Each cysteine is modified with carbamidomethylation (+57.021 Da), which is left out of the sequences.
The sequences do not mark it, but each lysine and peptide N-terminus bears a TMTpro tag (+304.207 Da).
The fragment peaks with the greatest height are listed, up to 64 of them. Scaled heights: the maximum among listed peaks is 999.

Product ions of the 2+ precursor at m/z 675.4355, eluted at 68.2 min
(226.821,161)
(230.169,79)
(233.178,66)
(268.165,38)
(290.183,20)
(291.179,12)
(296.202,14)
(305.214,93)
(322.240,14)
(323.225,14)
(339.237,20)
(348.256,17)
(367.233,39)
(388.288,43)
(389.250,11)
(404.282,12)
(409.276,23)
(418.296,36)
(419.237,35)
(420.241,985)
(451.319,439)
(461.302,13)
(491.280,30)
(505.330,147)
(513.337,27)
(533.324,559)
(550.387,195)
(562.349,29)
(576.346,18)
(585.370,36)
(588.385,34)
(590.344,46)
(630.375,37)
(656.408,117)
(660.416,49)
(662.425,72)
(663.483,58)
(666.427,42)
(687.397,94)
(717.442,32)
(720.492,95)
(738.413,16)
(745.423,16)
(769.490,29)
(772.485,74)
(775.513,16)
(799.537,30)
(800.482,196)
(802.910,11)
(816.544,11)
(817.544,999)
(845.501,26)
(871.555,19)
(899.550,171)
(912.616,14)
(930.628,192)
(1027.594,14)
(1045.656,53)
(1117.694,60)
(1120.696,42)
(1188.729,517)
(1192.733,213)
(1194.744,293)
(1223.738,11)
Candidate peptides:
#1 DIPGLVK, 0.98
Modifications: only the fixed ones
Theoretical neutral mass: 1348.8575 Da
Error: -0.8 ppm
Matched intensity: 64%
Peak assignments:
internal-IPG	268.165
cleaved tag	305.214
internal-PGLV	367.233
y5++	409.276
b1	420.241
y1	451.319
a2	505.330
b2	533.324
y2	550.387
b3	630.375
parent-H2O++	666.427
b4	687.397
y4	720.492
a5	772.485
b5	800.482
y5	817.544
a6	871.555
b6	899.550
y6	930.628

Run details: Digested with trypsin. Source instrument: Orbitrap Fusion Lumos.